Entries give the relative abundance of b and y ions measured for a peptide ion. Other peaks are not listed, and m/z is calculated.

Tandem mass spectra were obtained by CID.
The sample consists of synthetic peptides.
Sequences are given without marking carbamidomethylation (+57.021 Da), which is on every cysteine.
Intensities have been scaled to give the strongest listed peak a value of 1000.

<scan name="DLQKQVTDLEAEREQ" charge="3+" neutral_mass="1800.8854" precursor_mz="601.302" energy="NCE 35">
<peakList>
  <p MZ="229.118" i="24" label="b2"/>
  <p MZ="243.140" i="14" label="b4 2+"/>
  <p MZ="276.119" i="51" label="y2"/>
  <p MZ="281.135" i="1" label="y4 2+"/>
  <p MZ="307.169" i="2" label="b5 2+"/>
  <p MZ="316.654" i="39" label="y5 2+"/>
  <p MZ="356.703" i="12" label="b6 2+"/>
  <p MZ="357.177" i="27" label="b3"/>
  <p MZ="381.175" i="31" label="y6 2+"/>
  <p MZ="407.227" i="51" label="b7 2+"/>
  <p MZ="432.220" i="231" label="y3"/>
  <p MZ="437.717" i="61" label="y7 2+"/>
  <p MZ="464.740" i="113" label="b8 2+"/>
  <p MZ="485.272" i="18" label="b4"/>
  <p MZ="495.230" i="30" label="y8 2+"/>
  <p MZ="521.282" i="404" label="b9 2+"/>
  <p MZ="545.754" i="61" label="y9 2+"/>
  <p MZ="561.263" i="471" label="y4"/>
  <p MZ="585.804" i="539" label="b10 2+"/>
  <p MZ="595.288" i="4" label="y10 2+"/>
  <p MZ="613.330" i="45" label="b5"/>
  <p MZ="621.322" i="265" label="b11 2+"/>
  <p MZ="632.300" i="684" label="y5"/>
  <p MZ="659.318" i="18" label="y11 2+"/>
  <p MZ="685.844" i="288" label="b12 2+"/>
  <p MZ="712.399" i="123" label="b6"/>
  <p MZ="723.365" i="46" label="y12 2+"/>
  <p MZ="761.342" i="329" label="y6"/>
  <p MZ="763.894" i="677" label="b13 2+"/>
  <p MZ="787.394" i="67" label="y13 2+"/>
  <p MZ="813.446" i="80" label="b7"/>
  <p MZ="828.415" i="1000" label="b14 2+"/>
  <p MZ="843.936" i="1" label="y14 2+"/>
  <p MZ="874.427" i="27" label="y7"/>
  <p MZ="928.473" i="178" label="b8"/>
  <p MZ="989.453" i="25" label="y8"/>
  <p MZ="1041.557" i="65" label="b9"/>
  <p MZ="1090.501" i="9" label="y9"/>
  <p MZ="1170.600" i="32" label="b10"/>
  <p MZ="1241.637" i="1" label="b11"/>
  <p MZ="1370.680" i="1" label="b12"/>
</peakList>
</scan>

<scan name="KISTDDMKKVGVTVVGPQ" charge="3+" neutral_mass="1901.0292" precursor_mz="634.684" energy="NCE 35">
<peakList>
  <p MZ="242.186" i="12" label="b2"/>
  <p MZ="244.129" i="181" label="y2"/>
  <p MZ="273.150" i="3" label="b5 2+"/>
  <p MZ="301.151" i="192" label="y3"/>
  <p MZ="329.218" i="5" label="b3"/>
  <p MZ="330.664" i="6" label="b6 2+"/>
  <p MZ="396.184" i="4" label="b7 2+"/>
  <p MZ="400.219" i="93" label="y4"/>
  <p MZ="430.266" i="5" label="b4"/>
  <p MZ="460.231" i="17" label="b8 2+"/>
  <p MZ="492.298" i="33" label="y10 2+"/>
  <p MZ="499.287" i="27" label="y5"/>
  <p MZ="524.279" i="42" label="b9 2+"/>
  <p MZ="545.293" i="38" label="b5"/>
  <p MZ="556.345" i="30" label="y11 2+"/>
  <p MZ="573.813" i="60" label="b10 2+"/>
  <p MZ="600.335" i="89" label="y6"/>
  <p MZ="602.324" i="47" label="b11 2+"/>
  <p MZ="621.866" i="313" label="y12 2+"/>
  <p MZ="651.858" i="135" label="b12 2+"/>
  <p MZ="660.320" i="144" label="b6"/>
  <p MZ="679.379" i="56" label="y13 2+"/>
  <p MZ="699.404" i="11" label="y7"/>
  <p MZ="702.382" i="78" label="b13 2+"/>
  <p MZ="751.916" i="324" label="b14 2+"/>
  <p MZ="756.425" i="60" label="y8"/>
  <p MZ="787.416" i="60" label="y15 2+"/>
  <p MZ="791.360" i="35" label="b7"/>
  <p MZ="801.450" i="1000" label="b15 2+"/>
  <p MZ="829.961" i="772" label="b16 2+"/>
  <p MZ="830.932" i="518" label="y16 2+"/>
  <p MZ="855.493" i="26" label="y9"/>
  <p MZ="878.487" i="245" label="b17 2+"/>
  <p MZ="887.474" i="401" label="y17 2+"/>
  <p MZ="919.455" i="31" label="b8"/>
  <p MZ="983.588" i="18" label="y10"/>
  <p MZ="1047.550" i="5" label="b9"/>
  <p MZ="1111.683" i="2" label="y11"/>
  <p MZ="1146.619" i="7" label="b10"/>
  <p MZ="1203.640" i="3" label="b11"/>
  <p MZ="1302.709" i="5" label="b12"/>
  <p MZ="1357.751" i="1" label="y13"/>
  <p MZ="1403.756" i="1" label="b13"/>
</peakList>
</scan>

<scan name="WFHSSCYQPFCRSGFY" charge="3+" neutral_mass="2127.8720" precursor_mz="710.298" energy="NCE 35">
<peakList>
  <p MZ="236.111" i="2" label="b3 2+"/>
  <p MZ="315.156" i="5" label="y5 2+"/>
  <p MZ="323.143" i="4" label="b5 2+"/>
  <p MZ="329.150" i="52" label="y2"/>
  <p MZ="334.155" i="12" label="b2"/>
  <p MZ="386.171" i="9" label="y3"/>
  <p MZ="395.171" i="10" label="y6 2+"/>
  <p MZ="403.158" i="10" label="b6 2+"/>
  <p MZ="468.705" i="29" label="y7 2+"/>
  <p MZ="471.214" i="133" label="b3"/>
  <p MZ="473.203" i="23" label="y4"/>
  <p MZ="484.690" i="94" label="b7 2+"/>
  <p MZ="517.232" i="570" label="y8 2+"/>
  <p MZ="548.719" i="495" label="b8 2+"/>
  <p MZ="558.246" i="28" label="b4"/>
  <p MZ="581.261" i="91" label="y9 2+"/>
  <p MZ="597.245" i="104" label="b9 2+"/>
  <p MZ="629.304" i="97" label="y5"/>
  <p MZ="645.278" i="104" label="b5"/>
  <p MZ="662.793" i="50" label="y10 2+"/>
  <p MZ="670.779" i="168" label="b10 2+"/>
  <p MZ="742.808" i="17" label="y11 2+"/>
  <p MZ="750.795" i="36" label="b11 2+"/>
  <p MZ="786.324" i="13" label="y12 2+"/>
  <p MZ="789.335" i="153" label="y6"/>
  <p MZ="805.309" i="69" label="b6"/>
  <p MZ="828.845" i="67" label="b12 2+"/>
  <p MZ="829.840" i="108" label="y13 2+"/>
  <p MZ="872.361" i="63" label="b13 2+"/>
  <p MZ="898.369" i="32" label="y14 2+"/>
  <p MZ="900.872" i="202" label="b14 2+"/>
  <p MZ="936.403" i="66" label="y7"/>
  <p MZ="968.372" i="81" label="b7"/>
  <p MZ="971.904" i="19" label="y15 2+"/>
  <p MZ="974.406" i="786" label="b15 2+"/>
  <p MZ="1033.456" i="1000" label="y8"/>
  <p MZ="1096.431" i="324" label="b8"/>
  <p MZ="1161.515" i="17" label="y9"/>
  <p MZ="1193.483" i="4" label="b9"/>
  <p MZ="1324.578" i="3" label="y10"/>
  <p MZ="1340.552" i="3" label="b10"/>
</peakList>
</scan>

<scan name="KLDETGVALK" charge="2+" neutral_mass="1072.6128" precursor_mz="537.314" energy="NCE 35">
<peakList>
  <p MZ="242.186" i="103" label="b2"/>
  <p MZ="244.166" i="3" label="y5 2+"/>
  <p MZ="260.197" i="103" label="y2"/>
  <p MZ="294.155" i="5" label="b5 2+"/>
  <p MZ="331.234" i="139" label="y3"/>
  <p MZ="357.213" i="151" label="b3"/>
  <p MZ="359.211" i="5" label="y7 2+"/>
  <p MZ="372.200" i="15" label="b7 2+"/>
  <p MZ="407.719" i="30" label="b8 2+"/>
  <p MZ="430.302" i="27" label="y4"/>
  <p MZ="464.261" i="14" label="b9 2+"/>
  <p MZ="473.266" i="9" label="y9 2+"/>
  <p MZ="486.256" i="60" label="b4"/>
  <p MZ="487.324" i="130" label="y5"/>
  <p MZ="587.304" i="28" label="b5"/>
  <p MZ="588.372" i="248" label="y6"/>
  <p MZ="644.325" i="27" label="b6"/>
  <p MZ="717.414" i="318" label="y7"/>
  <p MZ="743.393" i="126" label="b7"/>
  <p MZ="814.430" i="282" label="b8"/>
  <p MZ="832.441" i="1000" label="y8"/>
  <p MZ="927.515" i="363" label="b9"/>
  <p MZ="945.525" i="928" label="y9"/>
</peakList>
</scan>

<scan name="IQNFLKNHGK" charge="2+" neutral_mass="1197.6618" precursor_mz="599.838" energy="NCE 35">
<peakList>
  <p MZ="204.134" i="206" label="y2"/>
  <p MZ="242.150" i="359" label="b2"/>
  <p MZ="292.169" i="214" label="y5 2+"/>
  <p MZ="341.193" i="133" label="y3"/>
  <p MZ="356.193" i="192" label="b3"/>
  <p MZ="422.245" i="19" label="y7 2+"/>
  <p MZ="455.236" i="326" label="y4"/>
  <p MZ="479.267" i="415" label="y8 2+"/>
  <p MZ="498.275" i="81" label="b8 2+"/>
  <p MZ="503.261" i="240" label="b4"/>
  <p MZ="526.785" i="267" label="b9 2+"/>
  <p MZ="543.296" i="347" label="y9 2+"/>
  <p MZ="583.331" i="386" label="y5"/>
  <p MZ="616.345" i="69" label="b5"/>
  <p MZ="696.415" i="603" label="y6"/>
  <p MZ="744.440" i="53" label="b6"/>
  <p MZ="843.484" i="292" label="y7"/>
  <p MZ="858.483" i="109" label="b7"/>
  <p MZ="957.526" i="1000" label="y8"/>
  <p MZ="995.542" i="393" label="b8"/>
  <p MZ="1052.564" i="119" label="b9"/>
</peakList>
</scan>

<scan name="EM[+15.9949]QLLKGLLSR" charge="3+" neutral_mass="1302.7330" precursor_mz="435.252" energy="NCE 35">
<peakList>
  <p MZ="175.119" i="17" label="y1"/>
  <p MZ="188.121" i="47" label="y3 2+"/>
  <p MZ="244.663" i="24" label="y4 2+"/>
  <p MZ="262.151" i="173" label="y2"/>
  <p MZ="273.174" i="29" label="y5 2+"/>
  <p MZ="277.085" i="14" label="b2"/>
  <p MZ="337.221" i="1000" label="y6 2+"/>
  <p MZ="375.235" i="683" label="y3"/>
  <p MZ="380.207" i="5" label="b6 2+"/>
  <p MZ="393.763" i="492" label="y7 2+"/>
  <p MZ="405.144" i="2" label="b3"/>
  <p MZ="408.718" i="40" label="b7 2+"/>
  <p MZ="450.305" i="262" label="y8 2+"/>
  <p MZ="465.260" i="14" label="b8 2+"/>
  <p MZ="488.319" i="58" label="y4"/>
  <p MZ="514.335" i="315" label="y9 2+"/>
  <p MZ="518.228" i="8" label="b4"/>
  <p MZ="545.341" i="245" label="y5"/>
  <p MZ="565.318" i="3" label="b10 2+"/>
  <p MZ="587.852" i="9" label="y10 2+"/>
  <p MZ="631.312" i="31" label="b5"/>
  <p MZ="673.436" i="3" label="y6"/>
  <p MZ="759.407" i="2" label="b6"/>
  <p MZ="816.428" i="2" label="b7"/>
  <p MZ="929.512" i="2" label="b8"/>
</peakList>
</scan>

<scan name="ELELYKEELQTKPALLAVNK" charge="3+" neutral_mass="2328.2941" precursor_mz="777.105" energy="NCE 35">
<peakList>
  <p MZ="243.134" i="35" label="b2"/>
  <p MZ="261.156" i="52" label="y2"/>
  <p MZ="329.218" i="1" label="y6 2+"/>
  <p MZ="360.224" i="31" label="y3"/>
  <p MZ="372.177" i="54" label="b3"/>
  <p MZ="413.263" i="33" label="y8 2+"/>
  <p MZ="431.261" i="51" label="y4"/>
  <p MZ="453.234" i="13" label="b7 2+"/>
  <p MZ="477.311" i="20" label="y9 2+"/>
  <p MZ="485.261" i="21" label="b4"/>
  <p MZ="527.835" i="16" label="y10 2+"/>
  <p MZ="544.345" i="35" label="y5"/>
  <p MZ="574.298" i="8" label="b9 2+"/>
  <p MZ="591.864" i="18" label="y11 2+"/>
  <p MZ="638.327" i="6" label="b10 2+"/>
  <p MZ="648.324" i="208" label="b5"/>
  <p MZ="648.406" i="208" label="y12 2+"/>
  <p MZ="657.429" i="34" label="y6"/>
  <p MZ="688.851" i="12" label="b11 2+"/>
  <p MZ="712.927" i="100" label="y13 2+"/>
  <p MZ="728.466" i="44" label="y7"/>
  <p MZ="752.898" i="12" label="b12 2+"/>
  <p MZ="777.448" i="1" label="y14 2+"/>
  <p MZ="801.425" i="7" label="b13 2+"/>
  <p MZ="825.519" i="1000" label="y8"/>
  <p MZ="841.496" i="207" label="y15 2+"/>
  <p MZ="893.485" i="20" label="b15 2+"/>
  <p MZ="905.461" i="65" label="b7"/>
  <p MZ="923.028" i="342" label="y16 2+"/>
  <p MZ="950.027" i="9" label="b16 2+"/>
  <p MZ="953.614" i="53" label="y9"/>
  <p MZ="979.570" i="152" label="y17 2+"/>
  <p MZ="985.546" i="34" label="b17 2+"/>
  <p MZ="1034.504" i="111" label="b8"/>
  <p MZ="1044.091" i="183" label="y18 2+"/>
  <p MZ="1054.662" i="86" label="y10"/>
  <p MZ="1092.102" i="79" label="b19 2+"/>
  <p MZ="1100.633" i="20" label="y19 2+"/>
  <p MZ="1147.588" i="65" label="b9"/>
  <p MZ="1182.720" i="11" label="y11"/>
  <p MZ="1275.647" i="63" label="b10"/>
  <p MZ="1295.805" i="5" label="y12"/>
  <p MZ="1376.694" i="55" label="b11"/>
  <p MZ="1424.847" i="2" label="y13"/>
  <p MZ="1504.789" i="13" label="b12"/>
  <p MZ="1553.890" i="3" label="y14"/>
  <p MZ="1601.842" i="1" label="b13"/>
  <p MZ="1672.879" i="1" label="b14"/>
  <p MZ="1681.985" i="1" label="y15"/>
  <p MZ="1785.963" i="1" label="b15"/>
  <p MZ="1958.132" i="1" label="y17"/>
</peakList>
</scan>

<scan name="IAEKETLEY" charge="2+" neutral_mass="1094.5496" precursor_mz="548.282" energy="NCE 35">
<peakList>
  <p MZ="182.081" i="327" label="y1"/>
  <p MZ="185.128" i="116" label="b2"/>
  <p MZ="286.158" i="7" label="b5 2+"/>
  <p MZ="311.124" i="117" label="y2"/>
  <p MZ="314.171" i="50" label="b3"/>
  <p MZ="393.224" i="23" label="b7 2+"/>
  <p MZ="424.208" i="56" label="y3"/>
  <p MZ="442.266" i="35" label="b4"/>
  <p MZ="456.221" i="13" label="y7 2+"/>
  <p MZ="457.745" i="374" label="b8 2+"/>
  <p MZ="491.740" i="20" label="y8 2+"/>
  <p MZ="525.255" i="62" label="y4"/>
  <p MZ="571.309" i="54" label="b5"/>
  <p MZ="654.298" i="40" label="y5"/>
  <p MZ="672.356" i="116" label="b6"/>
  <p MZ="782.393" i="97" label="y6"/>
  <p MZ="785.440" i="583" label="b7"/>
  <p MZ="911.436" i="423" label="y7"/>
  <p MZ="914.483" i="1000" label="b8"/>
  <p MZ="982.473" i="115" label="y8"/>
</peakList>
</scan>

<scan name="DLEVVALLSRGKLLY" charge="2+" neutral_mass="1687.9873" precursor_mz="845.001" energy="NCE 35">
<peakList>
  <p MZ="295.165" i="23" label="y2"/>
  <p MZ="358.161" i="340" label="b3"/>
  <p MZ="408.249" i="26" label="y3"/>
  <p MZ="457.229" i="396" label="b4"/>
  <p MZ="475.295" i="5" label="y8 2+"/>
  <p MZ="531.837" i="2" label="y9 2+"/>
  <p MZ="536.344" i="34" label="y4"/>
  <p MZ="556.298" i="215" label="b5"/>
  <p MZ="567.356" i="20" label="y10 2+"/>
  <p MZ="577.332" i="5" label="b11 2+"/>
  <p MZ="593.366" i="150" label="y5"/>
  <p MZ="616.890" i="80" label="y11 2+"/>
  <p MZ="627.335" i="418" label="b6"/>
  <p MZ="641.380" i="178" label="b12 2+"/>
  <p MZ="666.424" i="118" label="y12 2+"/>
  <p MZ="697.922" i="927" label="b13 2+"/>
  <p MZ="730.945" i="125" label="y13 2+"/>
  <p MZ="740.419" i="671" label="b7"/>
  <p MZ="749.467" i="222" label="y6"/>
  <p MZ="754.464" i="1000" label="b14 2+"/>
  <p MZ="787.487" i="139" label="y14 2+"/>
  <p MZ="836.499" i="541" label="y7"/>
  <p MZ="853.503" i="181" label="b8"/>
  <p MZ="940.535" i="131" label="b9"/>
  <p MZ="949.583" i="574" label="y8"/>
  <p MZ="1062.667" i="418" label="y9"/>
  <p MZ="1096.636" i="618" label="b10"/>
  <p MZ="1133.704" i="668" label="y10"/>
  <p MZ="1153.658" i="211" label="b11"/>
  <p MZ="1232.772" i="353" label="y11"/>
  <p MZ="1281.753" i="522" label="b12"/>
  <p MZ="1331.841" i="45" label="y12"/>
  <p MZ="1394.837" i="52" label="b13"/>
  <p MZ="1460.884" i="11" label="y13"/>
  <p MZ="1507.921" i="3" label="b14"/>
</peakList>
</scan>

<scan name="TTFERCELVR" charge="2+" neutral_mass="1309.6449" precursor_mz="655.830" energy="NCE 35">
<peakList>
  <p MZ="203.103" i="36" label="b2"/>
  <p MZ="274.187" i="70" label="y2"/>
  <p MZ="318.161" i="4" label="b5 2+"/>
  <p MZ="350.171" i="13" label="b3"/>
  <p MZ="387.271" i="627" label="y3"/>
  <p MZ="398.176" i="30" label="b6 2+"/>
  <p MZ="416.727" i="886" label="y6 2+"/>
  <p MZ="462.698" i="57" label="b7 2+"/>
  <p MZ="479.214" i="49" label="b4"/>
  <p MZ="481.248" i="90" label="y7 2+"/>
  <p MZ="516.314" i="170" label="y4"/>
  <p MZ="519.240" i="92" label="b8 2+"/>
  <p MZ="554.782" i="159" label="y8 2+"/>
  <p MZ="568.774" i="65" label="b9 2+"/>
  <p MZ="605.306" i="148" label="y9 2+"/>
  <p MZ="635.315" i="379" label="b5"/>
  <p MZ="676.345" i="498" label="y5"/>
  <p MZ="795.345" i="88" label="b6"/>
  <p MZ="832.446" i="23" label="y6"/>
  <p MZ="924.388" i="833" label="b7"/>
  <p MZ="961.488" i="14" label="y7"/>
  <p MZ="1037.472" i="505" label="b8"/>
  <p MZ="1108.557" i="266" label="y8"/>
  <p MZ="1136.541" i="1000" label="b9"/>
</peakList>
</scan>

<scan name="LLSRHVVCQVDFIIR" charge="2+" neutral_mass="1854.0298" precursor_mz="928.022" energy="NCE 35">
<peakList>
  <p MZ="288.203" i="18" label="y2"/>
  <p MZ="314.207" i="11" label="b3"/>
  <p MZ="401.287" i="23" label="y3"/>
  <p MZ="403.256" i="16" label="b7 2+"/>
  <p MZ="470.309" i="84" label="b4"/>
  <p MZ="483.271" i="24" label="b8 2+"/>
  <p MZ="547.300" i="40" label="b9 2+"/>
  <p MZ="548.355" i="933" label="y4"/>
  <p MZ="575.308" i="10" label="y9 2+"/>
  <p MZ="596.835" i="31" label="b10 2+"/>
  <p MZ="607.367" i="28" label="b5"/>
  <p MZ="654.348" i="186" label="b11 2+"/>
  <p MZ="663.382" i="63" label="y5"/>
  <p MZ="693.372" i="48" label="y11 2+"/>
  <p MZ="706.436" i="42" label="b6"/>
  <p MZ="727.882" i="126" label="b12 2+"/>
  <p MZ="762.451" i="94" label="y6"/>
  <p MZ="784.424" i="56" label="b13 2+"/>
  <p MZ="805.504" i="79" label="b7"/>
  <p MZ="814.938" i="43" label="y13 2+"/>
  <p MZ="840.966" i="35" label="b14 2+"/>
  <p MZ="871.480" i="55" label="y14 2+"/>
  <p MZ="890.509" i="53" label="y7"/>
  <p MZ="965.535" i="22" label="b8"/>
  <p MZ="1050.540" i="95" label="y8"/>
  <p MZ="1093.594" i="23" label="b9"/>
  <p MZ="1149.609" i="153" label="y9"/>
  <p MZ="1192.662" i="46" label="b10"/>
  <p MZ="1248.677" i="104" label="y10"/>
  <p MZ="1307.689" i="1000" label="b11"/>
  <p MZ="1385.736" i="207" label="y11"/>
  <p MZ="1454.757" i="30" label="b12"/>
  <p MZ="1541.837" i="1" label="y12"/>
  <p MZ="1567.841" i="40" label="b13"/>
  <p MZ="1680.925" i="106" label="b14"/>
</peakList>
</scan>

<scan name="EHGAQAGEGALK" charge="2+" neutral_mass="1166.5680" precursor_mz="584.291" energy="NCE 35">
<peakList>
  <p MZ="260.197" i="85" label="y2"/>
  <p MZ="267.109" i="257" label="b2"/>
  <p MZ="323.182" i="540" label="y7 2+"/>
  <p MZ="324.130" i="138" label="b3"/>
  <p MZ="326.146" i="78" label="b7 2+"/>
  <p MZ="331.234" i="97" label="y3"/>
  <p MZ="387.211" i="59" label="y8 2+"/>
  <p MZ="388.255" i="227" label="y4"/>
  <p MZ="395.167" i="135" label="b4"/>
  <p MZ="419.178" i="114" label="b9 2+"/>
  <p MZ="451.241" i="142" label="y10 2+"/>
  <p MZ="517.298" i="103" label="y5"/>
  <p MZ="523.226" i="161" label="b5"/>
  <p MZ="574.320" i="172" label="y6"/>
  <p MZ="594.263" i="66" label="b6"/>
  <p MZ="645.357" i="428" label="y7"/>
  <p MZ="651.284" i="130" label="b7"/>
  <p MZ="773.415" i="269" label="y8"/>
  <p MZ="780.327" i="150" label="b8"/>
  <p MZ="837.349" i="116" label="b9"/>
  <p MZ="844.452" i="144" label="y9"/>
  <p MZ="901.474" i="1000" label="y10"/>
  <p MZ="908.386" i="75" label="b10"/>
  <p MZ="1021.470" i="240" label="b11"/>
  <p MZ="1038.533" i="171" label="y11"/>
</peakList>
</scan>

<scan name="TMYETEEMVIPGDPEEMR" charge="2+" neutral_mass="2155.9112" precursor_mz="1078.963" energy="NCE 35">
<peakList>
  <p MZ="306.159" i="1" label="y2"/>
  <p MZ="435.202" i="3" label="y3"/>
  <p MZ="522.245" i="1" label="y9 2+"/>
  <p MZ="525.201" i="1" label="b4"/>
  <p MZ="564.245" i="1" label="y4"/>
  <p MZ="571.779" i="2" label="y10 2+"/>
  <p MZ="626.249" i="1" label="b5"/>
  <p MZ="637.299" i="1" label="y11 2+"/>
  <p MZ="661.297" i="47" label="y5"/>
  <p MZ="701.821" i="1" label="y12 2+"/>
  <p MZ="755.292" i="5" label="b6"/>
  <p MZ="766.342" i="1" label="y13 2+"/>
  <p MZ="776.324" i="9" label="y6"/>
  <p MZ="816.866" i="1" label="y14 2+"/>
  <p MZ="833.346" i="14" label="y7"/>
  <p MZ="881.387" i="1" label="y15 2+"/>
  <p MZ="884.334" i="11" label="b7"/>
  <p MZ="930.399" i="1000" label="y8"/>
  <p MZ="962.919" i="3" label="y16 2+"/>
  <p MZ="1015.375" i="26" label="b8"/>
  <p MZ="1028.439" i="4" label="y17 2+"/>
  <p MZ="1043.483" i="188" label="y9"/>
  <p MZ="1114.443" i="166" label="b9"/>
  <p MZ="1142.551" i="24" label="y10"/>
  <p MZ="1227.527" i="445" label="b10"/>
  <p MZ="1273.592" i="14" label="y11"/>
  <p MZ="1324.580" i="11" label="b11"/>
  <p MZ="1381.601" i="4" label="b12"/>
  <p MZ="1402.634" i="6" label="y12"/>
  <p MZ="1496.628" i="15" label="b13"/>
  <p MZ="1531.677" i="4" label="y13"/>
  <p MZ="1632.724" i="4" label="y14"/>
  <p MZ="1722.724" i="4" label="b15"/>
  <p MZ="1761.767" i="2" label="y15"/>
  <p MZ="1851.766" i="2" label="b16"/>
  <p MZ="1982.807" i="4" label="b17"/>
</peakList>
</scan>